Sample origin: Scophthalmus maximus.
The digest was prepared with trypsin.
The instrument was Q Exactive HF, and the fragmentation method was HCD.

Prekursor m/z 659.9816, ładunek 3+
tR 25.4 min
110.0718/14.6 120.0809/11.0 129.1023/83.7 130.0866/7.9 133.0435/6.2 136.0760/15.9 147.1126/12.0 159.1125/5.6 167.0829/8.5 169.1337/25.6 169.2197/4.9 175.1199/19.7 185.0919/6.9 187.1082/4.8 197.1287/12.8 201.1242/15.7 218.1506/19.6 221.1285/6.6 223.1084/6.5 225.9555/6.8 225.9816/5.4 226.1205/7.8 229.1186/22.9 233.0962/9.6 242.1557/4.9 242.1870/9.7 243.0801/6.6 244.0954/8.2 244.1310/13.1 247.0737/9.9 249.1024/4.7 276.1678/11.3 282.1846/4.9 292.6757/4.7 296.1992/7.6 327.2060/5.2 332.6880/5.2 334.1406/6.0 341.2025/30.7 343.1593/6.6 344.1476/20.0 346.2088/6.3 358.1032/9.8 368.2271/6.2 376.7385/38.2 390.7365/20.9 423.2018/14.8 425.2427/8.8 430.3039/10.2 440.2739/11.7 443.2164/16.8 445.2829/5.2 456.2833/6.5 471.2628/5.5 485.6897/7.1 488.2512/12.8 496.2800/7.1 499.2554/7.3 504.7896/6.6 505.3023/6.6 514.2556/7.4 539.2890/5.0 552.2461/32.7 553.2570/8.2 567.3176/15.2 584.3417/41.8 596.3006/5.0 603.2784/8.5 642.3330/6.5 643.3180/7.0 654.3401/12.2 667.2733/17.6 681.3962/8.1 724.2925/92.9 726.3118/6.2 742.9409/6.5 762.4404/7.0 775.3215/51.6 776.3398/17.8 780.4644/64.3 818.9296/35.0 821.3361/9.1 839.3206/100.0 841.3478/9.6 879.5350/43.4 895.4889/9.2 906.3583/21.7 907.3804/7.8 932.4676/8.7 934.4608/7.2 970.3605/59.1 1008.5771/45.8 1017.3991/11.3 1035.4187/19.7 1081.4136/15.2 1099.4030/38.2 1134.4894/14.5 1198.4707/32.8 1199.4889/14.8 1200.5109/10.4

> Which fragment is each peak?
{"175.1199": "y1+", "276.1678": "y2+", "423.2018": "y3+", "552.2461": "y4+", "667.2733": "y5+", "334.1406": "y5++", "724.2925": "y6+", "839.3206": "y7+", "970.3605": "y8+", "485.6897": "y8++", "1099.4030": "y9+", "1198.4707": "y10+", "242.1870": "b2+", "456.2833": "b4+", "584.3417": "b5+", "292.6757": "b5++", "681.3962": "b6+", "341.2025": "b6++", "780.4644": "b7+", "390.7365": "b7++", "879.5350": "b8+", "440.2739": "b8++", "1008.5771": "b9+", "504.7896": "b9++", "488.2512": "y4-CH4SO+", "603.2784": "y5-CH4SO+", "775.3215": "y7-CH4SO+", "567.3176": "b5-NH3+", "332.6880": "b6-NH3++", "496.2800": "b9-NH3++", "169.1337": "internal PV-CO", "197.1287": "internal PV", "201.1242": "internal VE-CO", "226.1205": "internal QP", "229.1186": "internal VE", "244.0954": "internal DQ", "247.0737": "internal MD", "296.1992": "internal PVV", "425.2427": "internal PVVE"}

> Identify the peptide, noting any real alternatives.
IKVDQPVVEMDGDEM[Oxidation]TR
How sure: 0.99
Other contenders: none close

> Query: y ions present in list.
y1, y2, y3, y4, y5, y6, y7, y8, y9 and y10.

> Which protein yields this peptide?
isocitrate dehydrogenase (NADP(+)) (LOC118302645, A0A8D3CNK2), residues 174 to 190.

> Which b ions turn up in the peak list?
b2, b4, b5, b6, b7, b8 and b9.